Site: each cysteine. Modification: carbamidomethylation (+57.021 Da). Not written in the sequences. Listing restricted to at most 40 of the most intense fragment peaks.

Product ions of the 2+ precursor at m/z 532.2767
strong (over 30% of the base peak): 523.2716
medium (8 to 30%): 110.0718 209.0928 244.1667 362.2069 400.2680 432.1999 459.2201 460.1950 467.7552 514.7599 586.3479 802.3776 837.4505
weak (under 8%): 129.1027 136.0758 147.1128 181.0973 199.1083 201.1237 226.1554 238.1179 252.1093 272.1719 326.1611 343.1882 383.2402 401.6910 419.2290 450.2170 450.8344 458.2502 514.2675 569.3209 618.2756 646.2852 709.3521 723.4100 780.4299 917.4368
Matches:
1. EPGGHWRPK (99%)
PTMs: none
Formula: C48H70N16O12
Precursor mass error: +2.8 ppm
Intensity explained: 81%
Organism: Homo sapiens
Observed mass: 1062.539 Da
Marked peaks:
prec-18^2+	523.2716
y4	586.3479
b5-18	460.1950
y8^2+	467.7552
y3	400.2680
b8^2+	459.2201
y2	244.1667
y7	837.4505
immonium H	110.0718
y5^2+	362.2069
b7-18	802.3776
b2-18	209.0928
b7-18^2+	401.6910
y1-18	129.1027
y7^2+	419.2290
y5	723.4100
y4-17	569.3209
int WR	343.1882
b8-18^2+	450.2170
b8	917.4368
int GGH	252.1093
y2-18	226.1554
a2	199.1083
y1	147.1128
y3-17	383.2402
y6	780.4299

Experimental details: Biological source: Homo sapiens. Tandem mass spectra were obtained by HCD.